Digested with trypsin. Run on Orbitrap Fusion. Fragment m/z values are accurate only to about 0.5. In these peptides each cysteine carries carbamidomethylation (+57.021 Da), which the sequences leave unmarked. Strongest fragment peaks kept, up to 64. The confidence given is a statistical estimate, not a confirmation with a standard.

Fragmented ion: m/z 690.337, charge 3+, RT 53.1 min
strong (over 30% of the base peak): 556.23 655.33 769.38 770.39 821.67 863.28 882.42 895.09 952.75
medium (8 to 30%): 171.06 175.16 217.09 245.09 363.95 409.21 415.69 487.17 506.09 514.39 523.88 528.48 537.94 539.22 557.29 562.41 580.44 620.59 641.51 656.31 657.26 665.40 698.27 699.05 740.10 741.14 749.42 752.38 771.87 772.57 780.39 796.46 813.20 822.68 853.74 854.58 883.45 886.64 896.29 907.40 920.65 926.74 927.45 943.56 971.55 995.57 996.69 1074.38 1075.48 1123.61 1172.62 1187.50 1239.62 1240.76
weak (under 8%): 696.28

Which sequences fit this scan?
1. TDM[Oxidation]YM[Oxidation]RPFLLNVFFSR	0.99

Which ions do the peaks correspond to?
175.16 y1, 409.21 y3, 556.23 y4, 655.33 y5, 769.38 y6, 882.42 y7, 995.57 y8, 1239.62 y10, 620.59 y10²⁺, 771.87 y12²⁺, 853.74 y13²⁺, 217.09 b2, 415.69 b6²⁺, 1074.38 b8, 537.94 b8²⁺, 1187.50 b9, 245.09 y2-NH3, 539.22 y4-NH3, 752.38 y6-NH3, 927.45 y14²⁺ or b7, 557.29 y4 M+1, 656.31 y5 M+1, 770.39 y6 M+1, 883.45 y7 M+1, 996.69 y8 M+1, 1075.48 b8 M+1, 1240.76 y10 M+1

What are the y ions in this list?
y1, y3, y4, y5, y6, y7, y8, y10, y12 and y13.